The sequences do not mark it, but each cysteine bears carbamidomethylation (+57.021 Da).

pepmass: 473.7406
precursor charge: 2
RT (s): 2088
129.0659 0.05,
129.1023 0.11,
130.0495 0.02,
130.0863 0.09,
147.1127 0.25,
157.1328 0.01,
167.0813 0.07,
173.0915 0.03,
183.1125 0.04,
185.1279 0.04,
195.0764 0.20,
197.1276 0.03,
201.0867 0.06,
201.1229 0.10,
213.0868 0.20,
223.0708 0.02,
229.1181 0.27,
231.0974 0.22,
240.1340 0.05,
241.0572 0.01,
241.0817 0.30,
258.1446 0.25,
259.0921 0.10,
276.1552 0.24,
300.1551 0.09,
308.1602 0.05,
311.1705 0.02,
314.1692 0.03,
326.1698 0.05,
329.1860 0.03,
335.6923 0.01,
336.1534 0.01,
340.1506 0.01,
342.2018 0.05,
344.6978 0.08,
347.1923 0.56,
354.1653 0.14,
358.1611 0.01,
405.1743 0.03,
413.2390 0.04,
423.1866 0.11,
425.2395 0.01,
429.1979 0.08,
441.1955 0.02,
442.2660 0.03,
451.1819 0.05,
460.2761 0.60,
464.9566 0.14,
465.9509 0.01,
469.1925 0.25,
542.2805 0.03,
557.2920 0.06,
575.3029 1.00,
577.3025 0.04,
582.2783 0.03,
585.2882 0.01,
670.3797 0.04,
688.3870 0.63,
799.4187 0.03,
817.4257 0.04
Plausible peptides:
1. EELDLAEK: 0.99
Chemical formula: C40H67N9O17; Calculated mass: 945.4655 Da; Error: +1.2 ppm; Intensity explained: 82%; Backbone bonds with an ion: 7 of 7; Protein's organism: Homo sapiens; Measured neutral mass: 945.467 Da; Residues whose order the peaks leave open: none
Interpreted peaks: 575.3029 y5 | 688.3870 y6 | 460.2761 y4 | 347.1923 y3 | 241.0817 b2-H2O | 229.1181 internal LD | 469.1925 b4-H2O | 147.1127 y1 | 258.1446 y2-H2O | 276.1552 y2 | 231.0974 a2 | 354.1653 b3-H2O | 129.1023 y1-H2O | 259.0921 b2 | 201.1229 internal LD-CO | 130.0863 y1-NH3 | 300.1551 internal DLA | 344.6978 y6++ | 429.1979 internal DLAE | 557.2920 y5-H2O | 201.0867 internal AE | 342.2018 internal LDL | 670.3797 y6-H2O | 185.1279 internal LA | 817.4257 y7 | 413.2390 internal LDLA | 314.1692 internal LAE | 799.4187 y7-H2O | 442.2660 y4-H2O | 173.0915 internal AE-CO | 582.2783 b5-H2O | 335.6923 y6-H2O++ | 358.1611 internal ELD | 340.1506 internal ELD-H2O | 157.1328 internal LA-CO

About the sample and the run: Source organism: Homo sapiens. Proteolysis was carried out with trypsin. The fragmentation method was HCD.